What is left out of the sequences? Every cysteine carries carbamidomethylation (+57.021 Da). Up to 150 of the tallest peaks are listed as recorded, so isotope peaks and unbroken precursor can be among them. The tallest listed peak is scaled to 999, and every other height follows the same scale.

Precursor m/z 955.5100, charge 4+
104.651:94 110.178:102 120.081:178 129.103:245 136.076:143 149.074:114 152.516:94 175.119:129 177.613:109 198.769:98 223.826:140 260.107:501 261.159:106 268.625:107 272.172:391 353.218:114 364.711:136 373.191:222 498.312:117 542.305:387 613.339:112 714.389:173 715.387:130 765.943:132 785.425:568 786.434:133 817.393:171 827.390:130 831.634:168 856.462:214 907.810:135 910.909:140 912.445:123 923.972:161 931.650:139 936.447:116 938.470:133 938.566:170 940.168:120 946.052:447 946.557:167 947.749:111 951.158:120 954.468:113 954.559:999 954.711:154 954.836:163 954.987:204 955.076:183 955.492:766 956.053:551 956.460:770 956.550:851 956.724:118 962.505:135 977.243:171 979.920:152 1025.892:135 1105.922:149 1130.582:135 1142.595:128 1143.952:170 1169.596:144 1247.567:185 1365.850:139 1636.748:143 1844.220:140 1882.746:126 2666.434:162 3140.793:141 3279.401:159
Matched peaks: 120.08 is Imm-F; 136.08 is Imm-Y; 175.12 is y1; 260.11 is b2; 272.17 is y2; 353.22 is PALA internal; 373.19 is b3; 542.31 is y5; 613.34 is y6; 714.39 is y7; 715.39 is y7 iso1; 785.43 is y8; 786.43 is y8 iso1; 817.39 is b7; 856.46 is y9
Candidate peptides:
* MQLMELAILNGTYRDANIKSPALAFSLAATAQAAPR picked at isotope +1 (confidence 85%)
* MQLMELAILN[Deamidated]GTYRDANIKSPALAFSLAATAQAAPR (confidence 5%)
The extra dalton could be deamidation or an isotope peak.
Elemental formula: C168H277N47O50S2
Species: Homo sapiens
Observed mass: 3818.011 Da (M+1 peak)
Order not fixed by the main ion series: M1-Q2, M4-A7, I8-L27, Q32-A34

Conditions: The origin of the sample is Homo sapiens. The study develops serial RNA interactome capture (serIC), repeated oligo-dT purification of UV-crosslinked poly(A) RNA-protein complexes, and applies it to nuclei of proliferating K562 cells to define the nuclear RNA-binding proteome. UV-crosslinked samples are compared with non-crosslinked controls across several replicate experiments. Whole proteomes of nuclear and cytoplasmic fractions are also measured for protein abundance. Recorded for this sample: strain: K562; material: cytoplasmic fraction; extract: total protein; method: nanoLC-MS/MS Q Exactive Plus, data-dependent; fraction: unfractionated. Peptides were produced with trypsin as the protease. Fragmentation used: HCD.